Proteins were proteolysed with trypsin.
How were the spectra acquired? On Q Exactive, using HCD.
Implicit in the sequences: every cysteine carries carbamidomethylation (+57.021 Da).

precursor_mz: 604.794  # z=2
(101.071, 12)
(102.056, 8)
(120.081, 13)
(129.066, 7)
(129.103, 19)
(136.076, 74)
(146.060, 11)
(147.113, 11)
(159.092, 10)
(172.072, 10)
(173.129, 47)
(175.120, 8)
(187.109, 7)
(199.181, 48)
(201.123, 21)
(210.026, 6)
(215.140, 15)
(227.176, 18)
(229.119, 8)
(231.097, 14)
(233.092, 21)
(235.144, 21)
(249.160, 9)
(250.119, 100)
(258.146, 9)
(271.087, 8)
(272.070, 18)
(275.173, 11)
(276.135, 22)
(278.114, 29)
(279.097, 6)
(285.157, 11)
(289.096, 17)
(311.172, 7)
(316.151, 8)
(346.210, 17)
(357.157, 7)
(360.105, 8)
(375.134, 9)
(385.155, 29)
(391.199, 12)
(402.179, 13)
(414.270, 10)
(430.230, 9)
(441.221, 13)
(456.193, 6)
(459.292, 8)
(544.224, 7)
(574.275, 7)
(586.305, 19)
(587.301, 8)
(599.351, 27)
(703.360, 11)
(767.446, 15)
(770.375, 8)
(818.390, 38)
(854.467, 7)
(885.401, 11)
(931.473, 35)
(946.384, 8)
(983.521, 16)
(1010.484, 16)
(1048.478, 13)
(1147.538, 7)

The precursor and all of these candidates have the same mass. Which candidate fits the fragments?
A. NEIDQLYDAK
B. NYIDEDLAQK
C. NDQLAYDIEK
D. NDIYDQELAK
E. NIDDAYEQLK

Choice B (NYIDEDLAQK). b and y ions matched in the spectrum: 1 for A, 9 for B, 1 for C, 2 for D and 1 for E.

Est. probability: 99%
Interpreted peaks: a2 250.119; Imm-Y 136.076; y7 818.390; y8 931.473; b2 278.114; y1-H2O 129.103; y3 346.210; b3 391.199; Imm-Q 101.071; y1 147.113; y2 275.173; y6 703.360; y2-NH3 258.146; internal-DED 360.105; Imm-E 102.056; y4 459.292